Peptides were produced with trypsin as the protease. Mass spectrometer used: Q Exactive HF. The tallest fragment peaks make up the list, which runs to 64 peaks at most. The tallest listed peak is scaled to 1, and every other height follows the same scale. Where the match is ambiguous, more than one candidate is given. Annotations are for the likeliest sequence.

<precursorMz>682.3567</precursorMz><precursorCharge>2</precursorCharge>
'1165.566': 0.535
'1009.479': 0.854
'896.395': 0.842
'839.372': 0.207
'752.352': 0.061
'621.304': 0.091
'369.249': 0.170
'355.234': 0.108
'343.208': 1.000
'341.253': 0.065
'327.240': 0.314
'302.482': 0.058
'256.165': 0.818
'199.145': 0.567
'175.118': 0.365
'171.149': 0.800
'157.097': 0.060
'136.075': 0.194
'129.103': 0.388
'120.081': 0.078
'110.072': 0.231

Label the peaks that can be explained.
175.118 y1 +R; 343.208 y3 +PA; 621.304 y5 +YD; 839.372 y7 +SM; 896.395 y8 +G; 1009.479 y9 +L; 1165.566 y11 +GV; 199.145 b2 +VV; 256.165 b3 +G; 355.234 b4 +V; 171.149 a2; 327.240 a4; 129.103 VG-CO internal; 157.097 VG internal; 369.249 VGVL internal; 136.075 Imm-Y

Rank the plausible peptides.
VVGVLGSMYDPAR - secure, 99%